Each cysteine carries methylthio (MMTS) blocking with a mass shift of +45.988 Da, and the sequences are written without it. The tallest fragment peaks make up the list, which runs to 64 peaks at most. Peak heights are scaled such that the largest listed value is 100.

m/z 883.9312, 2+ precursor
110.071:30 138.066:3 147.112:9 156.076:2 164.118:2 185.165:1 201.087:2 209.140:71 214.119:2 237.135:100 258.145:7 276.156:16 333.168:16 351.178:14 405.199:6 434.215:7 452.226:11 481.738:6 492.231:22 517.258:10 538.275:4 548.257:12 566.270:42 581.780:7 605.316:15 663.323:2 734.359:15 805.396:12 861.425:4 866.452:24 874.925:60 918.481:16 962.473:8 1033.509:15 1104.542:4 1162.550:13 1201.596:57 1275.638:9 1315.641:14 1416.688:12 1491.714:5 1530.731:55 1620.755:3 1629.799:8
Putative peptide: HVNTNPADLAELSEEK
P(correct): 99%
Not ruled out: -
Elemental formula: C74H119N21O29
Calculated monoisotopic mass: 1765.8483 Da
Intensity explained: 95%
Fragment annotation:
Imm-H 110.07
y(1) 147.11
int. AE 201.09
a(2) 209.14
int. VN 214.12
b(2) 237.14
y(2)-H2O 258.15
y(2) 276.16
b(3)-H2O 333.17
b(3) 351.18
y(3) 405.20
b(4)-H2O 434.22
b(4) 452.23
b(9)++ 481.74
y(4) 492.23
b(10)++ 517.26
a(5) 538.28
b(5)-H2O 548.26
b(5) 566.27
b(11)++ 581.78
y(5) 605.32
b(6) 663.32
b(7) 734.36
y(7) 805.40
precursor-H2O++ 874.93
y(8) 918.48
b(9) 962.47
b(10) 1033.51
y(10) 1104.54
b(11) 1162.55
y(11) 1201.60
b(12) 1275.64
y(12) 1315.64
y(13) 1416.69
b(14) 1491.71
y(14) 1530.73
b(15) 1620.76
y(15) 1629.80

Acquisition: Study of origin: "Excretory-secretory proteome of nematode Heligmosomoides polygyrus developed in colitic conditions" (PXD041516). Sample species: Heligmosomoides polygyrus bakeri. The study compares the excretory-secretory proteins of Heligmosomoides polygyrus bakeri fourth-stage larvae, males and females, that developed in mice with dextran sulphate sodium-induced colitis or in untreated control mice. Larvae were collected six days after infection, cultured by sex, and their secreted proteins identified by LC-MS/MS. The sample: material: excretory-secretory products; time: L4 stage (6 days post infection). The protease here was trypsin. The peptides were measured on LTQ Orbitrap Elite.